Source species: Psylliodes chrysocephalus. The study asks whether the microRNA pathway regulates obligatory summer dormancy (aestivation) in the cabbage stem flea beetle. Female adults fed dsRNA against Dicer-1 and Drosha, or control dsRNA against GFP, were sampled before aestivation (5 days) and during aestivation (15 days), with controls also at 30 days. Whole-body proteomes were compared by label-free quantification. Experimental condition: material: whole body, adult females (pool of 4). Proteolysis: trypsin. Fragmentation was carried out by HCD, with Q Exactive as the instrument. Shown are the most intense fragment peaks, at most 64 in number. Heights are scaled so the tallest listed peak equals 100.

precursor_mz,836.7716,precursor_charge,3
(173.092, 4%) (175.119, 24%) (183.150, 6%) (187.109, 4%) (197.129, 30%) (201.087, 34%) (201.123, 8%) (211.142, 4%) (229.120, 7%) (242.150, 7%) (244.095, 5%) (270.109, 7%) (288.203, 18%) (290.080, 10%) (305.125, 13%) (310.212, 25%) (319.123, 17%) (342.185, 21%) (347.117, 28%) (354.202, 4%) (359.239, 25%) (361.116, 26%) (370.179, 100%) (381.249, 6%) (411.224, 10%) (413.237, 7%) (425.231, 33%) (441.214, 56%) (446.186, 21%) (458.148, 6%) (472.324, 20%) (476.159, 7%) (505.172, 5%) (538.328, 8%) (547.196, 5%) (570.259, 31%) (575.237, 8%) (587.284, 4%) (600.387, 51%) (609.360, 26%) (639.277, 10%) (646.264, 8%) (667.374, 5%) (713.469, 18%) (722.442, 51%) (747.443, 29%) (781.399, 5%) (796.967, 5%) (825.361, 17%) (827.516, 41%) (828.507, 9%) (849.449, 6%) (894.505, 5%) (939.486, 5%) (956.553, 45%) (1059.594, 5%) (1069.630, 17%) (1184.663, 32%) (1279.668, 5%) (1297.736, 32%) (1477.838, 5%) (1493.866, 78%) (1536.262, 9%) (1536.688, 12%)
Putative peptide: C[+39.9949]LIAEC[+57.0215]WVPVLDLENIQLALR
Est. probability: 70%
Lower-ranked matches: none in contention
Observed mass: 2507.293 Da
Fragment assignments: internal AE-CO (173.092), y1 (175.119), internal VP (197.129), internal AE (201.087), internal LD-CO (201.123), internal LD (229.120), internal IQ (242.150), internal EN (244.095), y2 (288.203), internal EC[+57.0215] (290.080), internal PVL (310.212), internal C[+57.0215]W-CO (319.123), a3 (342.185), internal C[+57.0215]W (347.117), y3 (359.239), internal AEC[+57.0215] (361.116), b3 (370.179), b4 (441.214), internal C[+57.0215]WV (446.186), internal EC[+57.0215]W-H2O (458.148), y4 (472.324), internal EC[+57.0215]W (476.159), internal AEC[+57.0215]W (547.196), b5 (570.259), y5 (600.387), y6 (713.469), y13^2+ (747.443), y14^2+ (796.967), y7 (827.516), y8 (956.553), y9 (1069.630), y10 (1184.663), y11 (1297.736), y13 (1493.866)